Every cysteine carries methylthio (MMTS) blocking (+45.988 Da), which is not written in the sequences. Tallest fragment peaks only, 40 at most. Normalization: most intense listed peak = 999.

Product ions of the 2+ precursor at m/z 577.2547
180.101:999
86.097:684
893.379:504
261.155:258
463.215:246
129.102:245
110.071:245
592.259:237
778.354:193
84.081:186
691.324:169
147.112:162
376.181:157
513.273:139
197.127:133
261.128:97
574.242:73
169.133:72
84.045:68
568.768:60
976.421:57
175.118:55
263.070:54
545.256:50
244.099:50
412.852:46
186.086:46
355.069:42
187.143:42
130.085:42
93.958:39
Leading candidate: LM[+15.9949]DSVESN[+0.9840]GGK (firm, 99%)
PTMs: oxidation on M2 and deamidation on N8
Elemental formula: C45H76N12O21S
Monoisotopic mass: 1152.4969 Da
Precursor mass error: -1.8 ppm
Intensity explained: 66%
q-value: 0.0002
Protein match: Protein DOM34 (DOM34, P33309)
Taxon: Saccharomyces cerevisiae
Precursor neutral mass: 1152.495 Da
Order not shown by the fragments: L1-M2
Peak annotations:
* 86.097 = Imm-L/I
* 893.379 = y9
* 261.155 = y3
* 463.215 = y5
* 129.102 = y1-H2O
* 592.259 = y6
* 778.354 = y8
* 84.081 = Imm-K-NH3
* 691.324 = y7
* 147.112 = y1
* 376.181 = y4
* 197.127 = b2-CH4SO
* 261.128 = b2
* 574.242 = y6-H2O
* 84.045 = Imm-E-H2O
* 976.421 = y10-CH4SO
* 263.070 = internal-M[+15.9949]D
* 545.256 = precursor-CH4SO^2
* 130.085 = y1-NH3

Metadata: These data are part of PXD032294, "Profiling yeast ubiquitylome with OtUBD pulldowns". Taxonomy: Saccharomyces cerevisiae. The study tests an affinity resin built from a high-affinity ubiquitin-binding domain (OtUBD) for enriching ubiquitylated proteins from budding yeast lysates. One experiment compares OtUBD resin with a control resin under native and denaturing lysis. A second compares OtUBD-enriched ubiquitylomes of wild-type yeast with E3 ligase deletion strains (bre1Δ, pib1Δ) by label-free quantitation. Sample conditions: material: whole cell lysate, affinity pulldown eluate; medium: YPD; time: mid-exponential phase. The digest was prepared with trypsin. The instrument was Q Exactive.